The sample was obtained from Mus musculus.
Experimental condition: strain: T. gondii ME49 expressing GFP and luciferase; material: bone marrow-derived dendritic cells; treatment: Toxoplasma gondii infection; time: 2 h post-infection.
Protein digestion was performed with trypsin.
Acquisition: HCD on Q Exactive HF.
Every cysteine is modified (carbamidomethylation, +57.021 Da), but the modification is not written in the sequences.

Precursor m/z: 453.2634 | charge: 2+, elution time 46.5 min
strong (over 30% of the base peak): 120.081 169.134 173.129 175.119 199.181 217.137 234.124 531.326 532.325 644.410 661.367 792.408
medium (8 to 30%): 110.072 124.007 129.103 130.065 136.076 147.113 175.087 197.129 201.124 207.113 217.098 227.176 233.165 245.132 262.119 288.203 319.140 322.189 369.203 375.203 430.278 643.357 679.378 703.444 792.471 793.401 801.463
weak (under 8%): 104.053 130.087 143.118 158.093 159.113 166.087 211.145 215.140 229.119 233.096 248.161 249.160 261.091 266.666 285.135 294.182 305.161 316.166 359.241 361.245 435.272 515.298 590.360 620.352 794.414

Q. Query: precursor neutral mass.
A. Mass (neutral) 904.512 Da, computed as (m/z − 1.00728) × 2.

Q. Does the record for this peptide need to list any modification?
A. None to report.

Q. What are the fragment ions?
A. 175.119: y1 +R | 288.203: y2 +I | 359.241: y3 +A | 430.278: y4 +A | 531.326: y5 +T | 644.410: y6 +L | 262.119: b2 +NF | 375.203: b3 +L | 158.093: y1-NH3 | 234.124: a2 | 120.081: imm. F

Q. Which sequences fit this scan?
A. NFLTAAIR, 0.99

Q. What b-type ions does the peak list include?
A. b2 and b3.

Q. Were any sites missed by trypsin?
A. No site was missed.

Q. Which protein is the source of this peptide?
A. Sterol-4-alpha-carboxylate 3-dehydrogenase, decarboxylating (Nsdhl, Q9R1J0), residues 181 to 188.

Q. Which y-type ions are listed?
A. y1, y2, y3, y4, y5 and y6.